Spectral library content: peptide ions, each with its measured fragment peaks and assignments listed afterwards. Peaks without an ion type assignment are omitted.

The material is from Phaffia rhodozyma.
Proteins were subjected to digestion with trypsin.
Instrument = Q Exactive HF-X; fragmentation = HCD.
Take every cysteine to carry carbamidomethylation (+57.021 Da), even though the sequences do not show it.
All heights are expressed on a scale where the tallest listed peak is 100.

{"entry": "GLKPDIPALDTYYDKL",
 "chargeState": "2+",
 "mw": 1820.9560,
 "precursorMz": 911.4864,
 "mz": [1563.780, 1562.768, 1524.765, 1523.762, 1506.753, 1505.759, 1311.682, 1285.677, 1284.678, 1198.598, 1180.595, 917.423, 826.934, 826.431, 802.397, 701.348, 661.319, 624.372, 607.345, 606.363, 596.377, 543.209, 538.287, 511.288, 498.256, 454.266, 407.192, 397.208, 396.260, 375.223, 326.171, 299.207, 282.181, 281.197, 260.197, 242.186, 171.113, 143.118, 136.076],
 "rel_int": [6, 5, 100, 83, 5, 5, 19, 5, 4, 73, 8, 11, 18, 10, 20, 9, 9, 40, 7, 8, 6, 5, 9, 12, 5, 22, 5, 23, 6, 14, 27, 10, 6, 11, 25, 8, 5, 14, 16],
 "annotation": ["b(14)+i", "b(14)", "y(13)+i", "y(13)", "y(13)-H2O+i", "y(13)-H2O", "y(11)", "b(12)+i", "b(12)", "y(10)", "y(10)-H2O", "y(7)", "y(14)²⁺+i", "y(14)²⁺", "y(6)", "y(5)", "int PALDTY", "b(6)", "b(6)-NH3", "b(6)-H2O", "a(6)", "int DTYY", "y(4)", "b(5)", "int PALDT", "int LKPD", "int YDK", "int DIPA", "b(4)", "y(3)", "int PDI", "b(3)", "b(3)-NH3", "b(3)-H2O", "y(2)", "y(2)-H2O", "b(2)", "a(2)", "Imm-Y"]}
Chance of being right: 99%

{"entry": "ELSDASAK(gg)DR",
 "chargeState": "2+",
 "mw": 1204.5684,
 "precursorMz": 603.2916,
 "mz": [963.448, 876.416, 761.389, 690.353, 532.284, 427.181, 312.155, 290.146, 274.103, 243.133, 225.124, 215.139, 203.066, 201.123, 175.119, 159.076, 141.066, 131.082],
 "rel_int": [83, 37, 51, 82, 27, 21, 19, 16, 7, 25, 26, 100, 20, 8, 42, 6, 6, 7],
 "annotation": ["y(8)", "y(7)", "y(6)", "y(5)", "y(3)", "b(4)-H2O", "b(3)-H2O", "y(2)", "int SDA", "b(2)", "b(2)-H2O", "a(2)", "int SD", "int LS", "y(1)", "int AS", "int AS-H2O", "int AS-CO"]}
Chance of being right: 99%

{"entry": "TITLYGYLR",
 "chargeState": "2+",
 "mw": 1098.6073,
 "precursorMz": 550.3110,
 "mz": [885.482, 868.458, 867.472, 784.435, 671.351, 654.326, 508.288, 491.259, 451.265, 434.238, 411.260, 384.155, 316.186, 298.176, 288.204, 271.177, 215.139, 197.128, 187.144, 175.119, 158.092, 136.076],
 "rel_int": [72, 1, 2, 15, 37, 2, 17, 1, 2, 2, 3, 2, 9, 10, 1, 2, 26, 2, 100, 11, 1, 5],
 "annotation": ["y(7)", "y(7)-NH3", "y(7)-H2O", "y(6)", "y(5)", "y(5)-NH3", "y(4)", "y(4)-NH3", "y(3)", "y(3)-NH3", "b(4)-H2O", "int YGY", "b(3)", "b(3)-H2O", "y(2)", "y(2)-NH3", "b(2)", "b(2)-H2O", "a(2)", "y(1)", "y(1)-NH3", "Imm-Y"]}
Chance of being right: 99%

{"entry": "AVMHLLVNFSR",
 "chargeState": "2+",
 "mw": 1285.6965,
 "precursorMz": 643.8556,
 "mz": [1116.596, 985.557, 848.498, 735.414, 622.329, 558.801, 552.293, 524.300, 523.260, 493.282, 439.212, 411.217, 382.190, 333.191, 175.119, 171.113, 143.118, 120.081, 110.071],
 "rel_int": [20, 36, 99, 100, 38, 18, 16, 14, 20, 53, 26, 18, 12, 15, 24, 29, 32, 56, 62],
 "annotation": ["y(9)", "y(8)", "y(7)", "y(6)", "y(5)", "y(9)²⁺", "b(5)", "a(5)", "y(4)", "y(8)²⁺", "b(4)", "a(4)", "int MHL", "b(6)²⁺", "y(1)", "b(2)", "a(2)", "Imm-F", "Imm-H"]}
Chance of being right: 99%

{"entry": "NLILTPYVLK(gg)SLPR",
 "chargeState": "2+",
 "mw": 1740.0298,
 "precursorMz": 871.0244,
 "mz": [1513.910, 1400.827, 1287.742, 1186.693, 1089.647, 926.578, 827.508, 714.426, 644.876, 644.375, 593.850, 555.350, 538.323, 537.337, 472.288, 454.302, 341.218, 328.223, 324.191, 323.207, 313.223, 310.212, 272.172, 263.139, 228.134, 227.175, 215.139, 200.139, 199.180, 187.144, 175.119, 136.076],
 "rel_int": [5, 35, 39, 100, 4, 6, 8, 6, 5, 4, 12, 7, 3, 3, 6, 9, 76, 6, 4, 4, 9, 5, 11, 26, 64, 8, 13, 39, 4, 7, 3, 5],
 "annotation": ["y(12)", "y(11)", "y(10)", "y(9)", "y(8)", "y(7)", "y(6)", "y(5)", "y(10)²⁺+i", "y(10)²⁺", "y(9)²⁺", "b(5)", "b(5)-NH3", "b(5)-H2O", "y(4)", "b(4)", "b(3)", "int ILT", "b(3)-NH3", "b(3)-H2O", "a(3)", "int ILT-H2O", "y(2)", "int YV", "b(2)", "int LI", "int LT", "a(2)", "int LI-CO", "int LT-CO", "y(1)", "Imm-Y"]}
Chance of being right: 99%

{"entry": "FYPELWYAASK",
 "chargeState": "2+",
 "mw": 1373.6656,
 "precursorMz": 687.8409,
 "mz": [1064.541, 967.490, 838.445, 760.368, 725.362, 539.282, 532.775, 523.769, 376.219, 340.186, 311.139, 305.182, 283.144, 234.145, 159.091, 147.113, 136.076, 129.102, 120.081],
 "rel_int": [62, 25, 50, 9, 32, 23, 58, 7, 15, 26, 12, 9, 100, 18, 10, 15, 68, 18, 56],
 "annotation": ["y(9)", "y(8)", "y(7)", "int PELWYA", "y(6)", "y(5)", "y(9)²⁺", "y(9)-H2O²⁺", "y(4)", "int PEL", "b(2)", "y(3)", "a(2)", "y(2)", "Imm-W", "y(1)", "Imm-Y", "y(1)-H2O", "Imm-F"]}
Chance of being right: 99%